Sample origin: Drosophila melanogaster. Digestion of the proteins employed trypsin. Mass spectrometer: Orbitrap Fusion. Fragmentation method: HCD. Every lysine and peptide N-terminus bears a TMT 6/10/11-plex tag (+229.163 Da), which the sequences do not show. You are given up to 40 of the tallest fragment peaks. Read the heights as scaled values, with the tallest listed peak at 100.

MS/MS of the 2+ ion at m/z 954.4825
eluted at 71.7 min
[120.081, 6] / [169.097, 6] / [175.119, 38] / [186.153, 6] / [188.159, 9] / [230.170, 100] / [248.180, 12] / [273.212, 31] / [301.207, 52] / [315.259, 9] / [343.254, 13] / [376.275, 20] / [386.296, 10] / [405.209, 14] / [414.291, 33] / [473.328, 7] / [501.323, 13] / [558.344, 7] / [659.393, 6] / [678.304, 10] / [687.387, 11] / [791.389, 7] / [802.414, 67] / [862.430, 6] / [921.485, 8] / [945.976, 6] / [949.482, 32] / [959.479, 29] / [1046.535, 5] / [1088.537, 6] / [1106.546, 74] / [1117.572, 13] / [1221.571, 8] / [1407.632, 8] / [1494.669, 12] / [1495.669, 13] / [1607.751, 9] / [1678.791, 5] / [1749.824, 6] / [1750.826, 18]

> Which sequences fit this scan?
ALSGEDFPALGSETER, 99%

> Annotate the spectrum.
y1 = 175.119, y3 = 405.209, y6 = 678.304, y7 = 791.389, y8 = 862.430, y9 = 959.479, y10 = 1106.546, y11 = 1221.571, y13 = 1407.632, y14 = 1494.669, y15 = 1607.751, b1 = 301.207, b2 = 414.291, b3 = 501.323, b4 = 558.344, b5 = 687.387, b6 = 802.414, b7 = 949.482, b8 = 1046.535, b9 = 1117.572, y10-H2O = 1088.537, a1 = 273.212, a2 = 386.296, a3 = 473.328, a5 = 659.393, a7 = 921.485, p-NH3²⁺ = 945.976, internal PA = 169.097, F immonium = 120.081, cleaved tag = 230.170, y14+i = 1495.669

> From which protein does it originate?
Eukaryotic translation initiation factor 2D (eIF2D, Q9NG60), residues 195 to 210.

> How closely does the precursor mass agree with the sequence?
The m/z should be 954.4810 in theory, so the error is +1.5 ppm.